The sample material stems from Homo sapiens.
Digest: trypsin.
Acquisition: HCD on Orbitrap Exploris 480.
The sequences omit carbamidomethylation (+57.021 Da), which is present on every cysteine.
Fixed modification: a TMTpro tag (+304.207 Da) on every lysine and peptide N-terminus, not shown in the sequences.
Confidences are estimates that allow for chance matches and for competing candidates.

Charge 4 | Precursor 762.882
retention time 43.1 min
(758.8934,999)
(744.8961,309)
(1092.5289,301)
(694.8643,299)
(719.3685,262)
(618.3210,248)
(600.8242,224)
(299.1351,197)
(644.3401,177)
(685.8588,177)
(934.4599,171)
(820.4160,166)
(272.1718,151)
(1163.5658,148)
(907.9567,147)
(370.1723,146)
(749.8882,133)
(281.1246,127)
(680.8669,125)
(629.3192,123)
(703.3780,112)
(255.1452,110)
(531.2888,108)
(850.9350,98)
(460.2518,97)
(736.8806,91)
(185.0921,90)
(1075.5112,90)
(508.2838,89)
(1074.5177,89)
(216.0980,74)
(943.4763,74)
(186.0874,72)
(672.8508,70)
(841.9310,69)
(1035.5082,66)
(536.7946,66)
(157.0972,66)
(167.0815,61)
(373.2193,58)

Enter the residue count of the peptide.
Number of residues: 27.

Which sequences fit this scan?
- SQNRPQGQSTQPSNAAGTNTTSASTPR, probability 0.99

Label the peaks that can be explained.
272.1718 [y2+], 373.2193 [y3+], 460.2518 [y4+], 531.2888 [y5+], 618.3210 [y6+], 719.3685 [y7+], 820.4160 [y8+], 934.4599 [y9+], 1035.5082 [y10+], 1092.5289 [y11+], 1163.5658 [y12+], 508.2838 [b6++], 536.7946 [b7++], 600.8242 [b8++], 644.3401 [b9++], 694.8643 [b10++], 758.8934 [b11++], 850.9350 [b13++], 907.9567 [b14++], 943.4763 [b15++], 255.1452 [y2-NH3+], 1074.5177 [y11-H2O+], 1075.5112 [y11-NH3+], 685.8588 [b10-H2O++], 749.8882 [b11-H2O++], 841.9310 [b13-H2O++], 157.0972 [int PS-CO], 167.0815 [int PS-H2O], 185.0921 [int PS], 186.0874 [int QG], 216.0980 [int QS], 281.1246 [int PSN-H2O], 299.1351 [int PSN], 370.1723 [int PSNA]